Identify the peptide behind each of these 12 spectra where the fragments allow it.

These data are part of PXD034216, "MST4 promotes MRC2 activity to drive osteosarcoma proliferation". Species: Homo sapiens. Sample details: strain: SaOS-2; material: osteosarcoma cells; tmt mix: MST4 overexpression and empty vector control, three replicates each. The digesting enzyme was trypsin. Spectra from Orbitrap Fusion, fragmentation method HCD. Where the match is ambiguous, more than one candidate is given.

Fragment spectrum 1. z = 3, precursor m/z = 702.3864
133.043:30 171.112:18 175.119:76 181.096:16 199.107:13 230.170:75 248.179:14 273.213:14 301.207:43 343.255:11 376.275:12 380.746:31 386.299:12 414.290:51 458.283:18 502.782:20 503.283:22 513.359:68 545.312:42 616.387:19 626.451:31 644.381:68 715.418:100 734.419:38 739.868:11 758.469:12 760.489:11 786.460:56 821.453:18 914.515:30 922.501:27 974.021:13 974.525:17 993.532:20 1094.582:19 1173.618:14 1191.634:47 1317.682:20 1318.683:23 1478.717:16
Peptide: not identified

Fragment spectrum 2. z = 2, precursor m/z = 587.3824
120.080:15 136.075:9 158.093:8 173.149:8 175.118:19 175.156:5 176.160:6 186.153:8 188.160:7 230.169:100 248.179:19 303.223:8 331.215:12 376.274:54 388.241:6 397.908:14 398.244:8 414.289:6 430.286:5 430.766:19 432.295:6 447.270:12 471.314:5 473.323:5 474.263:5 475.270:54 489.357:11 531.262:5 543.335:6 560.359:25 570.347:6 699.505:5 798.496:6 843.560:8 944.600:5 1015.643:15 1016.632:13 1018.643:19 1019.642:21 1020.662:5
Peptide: (tmt)-TGSIPLK(tmt) - 0.65
What each peak is: intact tag 230.169; a1 303.223; b1 331.215; y1 376.274; b2 388.241; a3 447.270; b3 475.270; y2 489.357; b4-18 570.347; y4 699.505; b6 798.496; y6 843.560

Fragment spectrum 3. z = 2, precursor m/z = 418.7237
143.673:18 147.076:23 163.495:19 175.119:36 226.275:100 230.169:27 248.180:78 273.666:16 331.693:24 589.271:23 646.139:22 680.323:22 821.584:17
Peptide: unidentified

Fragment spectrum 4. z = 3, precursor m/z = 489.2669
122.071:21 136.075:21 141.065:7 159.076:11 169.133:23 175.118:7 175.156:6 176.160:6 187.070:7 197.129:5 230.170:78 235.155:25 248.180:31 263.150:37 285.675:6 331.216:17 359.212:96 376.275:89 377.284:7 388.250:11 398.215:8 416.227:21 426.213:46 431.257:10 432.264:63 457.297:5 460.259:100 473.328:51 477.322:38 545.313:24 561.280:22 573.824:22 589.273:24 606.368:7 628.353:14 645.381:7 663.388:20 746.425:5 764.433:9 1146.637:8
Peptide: (tmt)-EDSIFGDPK(tmt) - 0.65
What each peak is: intact tag 230.170; y3-18(2+) 285.675; a1 331.216; b1 359.212; y1 376.275; y2 473.328; y4-17 628.353; y4 645.381

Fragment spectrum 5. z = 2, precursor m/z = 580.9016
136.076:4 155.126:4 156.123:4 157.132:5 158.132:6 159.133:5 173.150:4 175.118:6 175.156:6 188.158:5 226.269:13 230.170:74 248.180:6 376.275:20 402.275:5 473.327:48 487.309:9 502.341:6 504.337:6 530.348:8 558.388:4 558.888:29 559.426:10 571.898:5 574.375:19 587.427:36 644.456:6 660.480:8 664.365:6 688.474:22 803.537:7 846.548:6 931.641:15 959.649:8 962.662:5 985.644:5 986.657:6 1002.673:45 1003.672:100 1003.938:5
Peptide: not identified

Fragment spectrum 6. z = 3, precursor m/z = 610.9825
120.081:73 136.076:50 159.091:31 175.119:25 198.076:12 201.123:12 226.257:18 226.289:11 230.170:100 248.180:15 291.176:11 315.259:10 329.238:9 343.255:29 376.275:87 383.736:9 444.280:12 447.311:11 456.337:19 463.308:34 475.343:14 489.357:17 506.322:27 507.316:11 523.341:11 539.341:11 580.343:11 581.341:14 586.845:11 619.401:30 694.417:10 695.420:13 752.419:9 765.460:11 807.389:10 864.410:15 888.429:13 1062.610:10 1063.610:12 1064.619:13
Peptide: (tmt)-EFWDGFEEVSK(tmt) - 0.60
What each peak is: imm F 120.081; imm W 159.091; intact tag 230.170; y1 376.275; y2 463.308; b4 807.389; b5 864.410

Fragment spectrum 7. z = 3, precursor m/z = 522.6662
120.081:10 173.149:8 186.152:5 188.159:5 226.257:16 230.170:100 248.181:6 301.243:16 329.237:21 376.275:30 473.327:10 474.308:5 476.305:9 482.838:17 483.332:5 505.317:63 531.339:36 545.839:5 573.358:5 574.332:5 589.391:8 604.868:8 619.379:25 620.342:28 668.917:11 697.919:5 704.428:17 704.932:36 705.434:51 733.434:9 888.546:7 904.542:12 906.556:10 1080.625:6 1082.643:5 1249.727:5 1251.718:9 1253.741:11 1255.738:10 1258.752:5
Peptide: (tmt)-VLFDK(tmt)EK(tmt) - 0.75
What each peak is: imm F 120.081; intact tag 230.170; a1 301.243; b1 329.237; y1 376.275; y2 505.317; b5(2+) 531.339; b3 589.391; y6(2+) 619.379

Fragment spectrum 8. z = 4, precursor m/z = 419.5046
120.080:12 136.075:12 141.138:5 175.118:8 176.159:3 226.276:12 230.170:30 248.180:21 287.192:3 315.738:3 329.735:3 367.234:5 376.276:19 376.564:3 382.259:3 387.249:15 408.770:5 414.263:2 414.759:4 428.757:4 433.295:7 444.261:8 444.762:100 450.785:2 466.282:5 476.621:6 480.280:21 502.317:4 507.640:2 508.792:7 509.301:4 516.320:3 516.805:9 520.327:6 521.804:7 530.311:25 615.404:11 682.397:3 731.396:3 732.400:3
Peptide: unidentified

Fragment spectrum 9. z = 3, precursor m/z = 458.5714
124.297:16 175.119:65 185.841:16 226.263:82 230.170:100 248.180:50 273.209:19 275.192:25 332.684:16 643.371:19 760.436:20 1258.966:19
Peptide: unknown

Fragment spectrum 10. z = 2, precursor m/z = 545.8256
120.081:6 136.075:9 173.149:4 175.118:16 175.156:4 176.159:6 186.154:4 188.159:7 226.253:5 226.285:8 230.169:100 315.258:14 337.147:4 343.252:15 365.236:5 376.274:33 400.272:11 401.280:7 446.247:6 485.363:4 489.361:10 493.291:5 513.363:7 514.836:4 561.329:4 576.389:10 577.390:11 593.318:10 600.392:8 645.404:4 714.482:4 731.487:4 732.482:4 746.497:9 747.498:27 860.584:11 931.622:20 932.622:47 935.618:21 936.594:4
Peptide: unassigned

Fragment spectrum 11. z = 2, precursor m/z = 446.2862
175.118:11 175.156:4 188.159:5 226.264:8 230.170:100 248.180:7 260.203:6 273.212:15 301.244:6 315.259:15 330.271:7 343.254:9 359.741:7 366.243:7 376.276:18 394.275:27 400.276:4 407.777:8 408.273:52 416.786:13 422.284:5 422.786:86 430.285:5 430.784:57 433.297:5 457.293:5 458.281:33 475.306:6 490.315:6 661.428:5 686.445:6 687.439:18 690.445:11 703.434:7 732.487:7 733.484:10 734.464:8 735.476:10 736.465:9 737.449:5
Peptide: no reliable match

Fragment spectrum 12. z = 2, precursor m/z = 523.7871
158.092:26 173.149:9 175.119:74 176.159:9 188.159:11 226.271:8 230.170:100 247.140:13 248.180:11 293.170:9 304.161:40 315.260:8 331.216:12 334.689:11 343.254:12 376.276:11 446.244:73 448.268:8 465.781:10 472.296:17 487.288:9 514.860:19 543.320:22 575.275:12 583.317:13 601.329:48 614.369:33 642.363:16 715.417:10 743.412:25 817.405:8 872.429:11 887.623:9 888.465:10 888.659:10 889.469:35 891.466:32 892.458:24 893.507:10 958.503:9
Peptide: (tmt)-LEAAEER - 0.30; or (tmt)-IEAAEER - 0.30
What each peak is for the first candidate: y1-17 158.092; y1 175.119; intact tag 230.170; y2 304.161; a1 315.260; b1 343.254; b2 472.296; y5 575.275; b4 614.369; a5 715.417; b5 743.412